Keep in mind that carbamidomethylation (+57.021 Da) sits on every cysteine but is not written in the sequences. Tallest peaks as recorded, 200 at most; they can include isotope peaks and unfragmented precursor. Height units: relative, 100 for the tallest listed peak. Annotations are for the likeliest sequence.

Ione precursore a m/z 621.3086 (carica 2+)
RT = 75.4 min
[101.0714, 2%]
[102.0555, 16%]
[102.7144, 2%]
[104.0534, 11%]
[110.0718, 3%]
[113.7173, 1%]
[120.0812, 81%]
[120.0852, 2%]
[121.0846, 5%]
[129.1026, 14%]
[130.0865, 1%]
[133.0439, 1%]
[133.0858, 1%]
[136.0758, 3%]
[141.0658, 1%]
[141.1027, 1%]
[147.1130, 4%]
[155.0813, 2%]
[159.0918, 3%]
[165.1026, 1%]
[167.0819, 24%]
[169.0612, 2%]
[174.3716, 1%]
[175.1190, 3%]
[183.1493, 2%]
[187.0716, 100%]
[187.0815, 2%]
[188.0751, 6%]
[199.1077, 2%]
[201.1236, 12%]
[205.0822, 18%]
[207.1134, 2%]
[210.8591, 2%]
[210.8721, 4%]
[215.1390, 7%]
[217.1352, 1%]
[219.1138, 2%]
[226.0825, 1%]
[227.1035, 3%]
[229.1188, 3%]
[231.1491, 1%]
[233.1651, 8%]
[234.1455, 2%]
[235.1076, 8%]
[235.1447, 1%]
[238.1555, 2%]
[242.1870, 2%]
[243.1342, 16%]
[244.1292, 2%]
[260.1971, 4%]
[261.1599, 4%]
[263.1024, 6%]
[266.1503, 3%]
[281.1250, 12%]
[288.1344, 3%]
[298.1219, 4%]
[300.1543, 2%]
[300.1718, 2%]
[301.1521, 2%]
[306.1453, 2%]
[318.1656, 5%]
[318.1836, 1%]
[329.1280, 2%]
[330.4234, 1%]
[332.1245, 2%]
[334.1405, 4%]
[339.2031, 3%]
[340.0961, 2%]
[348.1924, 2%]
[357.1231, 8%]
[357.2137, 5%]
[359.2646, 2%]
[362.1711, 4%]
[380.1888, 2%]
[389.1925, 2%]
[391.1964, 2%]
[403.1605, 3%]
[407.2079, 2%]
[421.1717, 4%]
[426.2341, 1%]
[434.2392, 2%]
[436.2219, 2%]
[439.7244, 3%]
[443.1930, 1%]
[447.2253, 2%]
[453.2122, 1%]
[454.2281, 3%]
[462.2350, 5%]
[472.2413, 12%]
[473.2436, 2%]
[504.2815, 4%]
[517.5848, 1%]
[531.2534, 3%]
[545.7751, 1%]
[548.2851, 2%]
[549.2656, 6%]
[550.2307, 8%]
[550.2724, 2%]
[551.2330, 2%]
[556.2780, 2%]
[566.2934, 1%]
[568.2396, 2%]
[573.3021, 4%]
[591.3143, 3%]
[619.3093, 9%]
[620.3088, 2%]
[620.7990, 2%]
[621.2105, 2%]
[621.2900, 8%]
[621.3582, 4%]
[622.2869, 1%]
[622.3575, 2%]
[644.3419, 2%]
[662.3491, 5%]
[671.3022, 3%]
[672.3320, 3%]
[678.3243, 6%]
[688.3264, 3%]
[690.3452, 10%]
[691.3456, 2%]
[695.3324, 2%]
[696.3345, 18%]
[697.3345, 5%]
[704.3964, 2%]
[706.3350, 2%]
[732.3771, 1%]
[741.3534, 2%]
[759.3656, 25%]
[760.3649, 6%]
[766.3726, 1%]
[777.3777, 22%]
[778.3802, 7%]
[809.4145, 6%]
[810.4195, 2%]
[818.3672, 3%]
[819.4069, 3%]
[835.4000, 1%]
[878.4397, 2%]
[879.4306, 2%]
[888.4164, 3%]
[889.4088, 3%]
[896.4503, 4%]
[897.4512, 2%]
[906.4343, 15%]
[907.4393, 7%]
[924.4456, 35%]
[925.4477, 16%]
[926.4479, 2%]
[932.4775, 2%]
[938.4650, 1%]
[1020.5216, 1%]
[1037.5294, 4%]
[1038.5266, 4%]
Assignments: y2 at 205.0822, y3 at 318.1656, b2 at 229.1188, b3 at 357.2137, b4 at 472.2413, b5 at 619.3093, b6 at 690.3452, b7 at 777.3777, b7 2+ at 389.1925, b8 at 924.4456, b9 at 1037.5294, y2-H2O at 187.0716, y3-H2O at 300.1543, y4-H2O at 447.2253, b3-H2O at 339.2031, b4-H2O at 454.2281, b5-H2O 2+ at 301.1521, b6-H2O at 672.3320, b7-H2O at 759.3656, b7-H2O 2+ at 380.1888, b8-H2O at 906.4343, a2 at 201.1236, a5 at 591.3143, a6 at 662.3491, a8 at 896.4503, internal SF-CO at 207.1134, internal IE-CO at 215.1390, internal FA at 219.1138, internal FI-CO at 233.1651, internal SF at 235.1076, internal LK at 242.1870, internal IE at 243.1342, internal KD at 244.1292, internal FI at 261.1599, internal DF at 263.1024, internal FAS-H2O at 288.1344, internal FAS at 306.1453, internal DFA at 334.1405, internal SFI at 348.1924, internal KDF at 391.1964, internal DFAS at 421.1717, internal FASF at 453.2122, internal KDFA at 462.2350, internal LKDF at 504.2815, E immonium at 102.0555, F immonium at 120.0812, F immonium isotope at 121.0846, y2-H2O isotope at 188.0751, b4 isotope at 473.2436, b5 isotope at 620.3088, b6 isotope at 691.3456, b7-H2O isotope at 760.3649, b7 isotope at 778.3802, a8 isotope at 897.4512, b8-H2O isotope at 907.4393, b8 isotope at 925.4477, b8 2nd isotope at 926.4479, b9 isotope at 1038.5266
Match: DLKDFASFIEG (99%)
Modified residues: none; Molecular formula: C57H84N12O19; Explained intensity: 65%; From protein: protein disulfide-isomerase (LOC116305384, A0A6P8IV09); Observed mass: 1240.603 Da; Peptide ends: one end was not made by the enzyme

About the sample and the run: Sample species: Actinia fragacea. Sample conditions: extract: SDT buffer protein extract, trypsin digest. enzyme=trypsin. Acquired on Q Exactive HF with HCD.